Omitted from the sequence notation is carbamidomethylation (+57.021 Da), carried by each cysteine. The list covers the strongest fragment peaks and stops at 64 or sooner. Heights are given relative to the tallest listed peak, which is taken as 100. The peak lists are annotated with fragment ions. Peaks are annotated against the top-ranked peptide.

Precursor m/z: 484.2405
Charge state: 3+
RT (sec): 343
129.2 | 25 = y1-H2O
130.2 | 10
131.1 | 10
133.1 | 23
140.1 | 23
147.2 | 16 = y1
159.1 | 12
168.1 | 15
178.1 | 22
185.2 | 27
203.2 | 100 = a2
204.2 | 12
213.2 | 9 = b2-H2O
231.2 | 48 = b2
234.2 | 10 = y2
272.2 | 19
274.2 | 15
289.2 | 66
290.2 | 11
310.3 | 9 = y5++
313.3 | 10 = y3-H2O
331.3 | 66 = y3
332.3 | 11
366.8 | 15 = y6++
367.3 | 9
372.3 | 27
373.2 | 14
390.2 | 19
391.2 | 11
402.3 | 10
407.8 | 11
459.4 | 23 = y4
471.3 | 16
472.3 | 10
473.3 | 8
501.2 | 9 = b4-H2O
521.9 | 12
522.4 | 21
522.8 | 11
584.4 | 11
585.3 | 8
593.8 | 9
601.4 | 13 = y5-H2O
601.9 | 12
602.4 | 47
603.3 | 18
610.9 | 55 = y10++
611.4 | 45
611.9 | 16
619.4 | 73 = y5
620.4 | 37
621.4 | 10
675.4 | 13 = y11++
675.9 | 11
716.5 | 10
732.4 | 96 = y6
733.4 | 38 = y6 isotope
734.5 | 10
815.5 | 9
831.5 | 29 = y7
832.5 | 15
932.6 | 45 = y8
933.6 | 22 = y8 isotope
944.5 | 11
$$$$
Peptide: TECQTVICKPSK
Reliability: almost certain
Theoretical neutral mass: 1449.6956 Da
Intensity explained: 50%
Backbone bonds with an ion: 10 of 11
Neutral mass: 1449.700 Da
Residues whose order the peaks leave open: C3-Q4

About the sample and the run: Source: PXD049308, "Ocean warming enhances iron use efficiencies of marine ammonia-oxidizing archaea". Derived from Nitrosopumilus maritimus SCM1. Protease: trypsin. Tandem mass spectra were obtained on Orbitrap Fusion. The fragment scans are low resolution (about ±0.5 m/z).